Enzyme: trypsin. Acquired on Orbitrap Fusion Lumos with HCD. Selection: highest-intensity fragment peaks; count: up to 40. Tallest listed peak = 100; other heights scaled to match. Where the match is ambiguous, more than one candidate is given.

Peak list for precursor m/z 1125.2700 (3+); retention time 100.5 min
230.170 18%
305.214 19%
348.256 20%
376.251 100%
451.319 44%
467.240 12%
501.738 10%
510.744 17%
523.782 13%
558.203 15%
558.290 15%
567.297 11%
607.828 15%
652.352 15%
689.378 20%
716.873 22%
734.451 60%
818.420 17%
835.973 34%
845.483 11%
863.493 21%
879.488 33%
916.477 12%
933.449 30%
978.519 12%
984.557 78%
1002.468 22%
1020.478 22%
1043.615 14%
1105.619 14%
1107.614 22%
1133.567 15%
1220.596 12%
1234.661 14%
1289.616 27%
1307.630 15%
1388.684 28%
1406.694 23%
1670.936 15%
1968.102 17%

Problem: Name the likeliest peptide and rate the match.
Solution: (tmtpro)-APSEEDSLSSVPISPYK(tmtpro)DEPWK(tmtpro)
Assignment confidence: firm

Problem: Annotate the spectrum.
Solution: 451.319 (y(1)), 734.451 (y(3)), 863.493 (y(4)), 978.519 (y(5)), 1670.936 (y(8)), 835.973 (y(8)++), 879.488 (y(9)++), 1968.102 (y(11)), 984.557 (y(11)++), 376.251 (b(1)), 689.378 (b(4)), 818.420 (b(5)), 933.449 (b(6)), 1020.478 (b(7)), 1133.567 (b(8)), 1220.596 (b(9)), 1307.630 (b(10)), 1406.694 (b(11)), 845.483 (y(4)-H2O), 1002.468 (b(7)-H2O), 1289.616 (b(10)-H2O), 1388.684 (b(11)-H2O), 348.256 (a(1)), 558.203 (internal PSEED), 558.290 (internal PISPY), 305.214 (cleaved tag)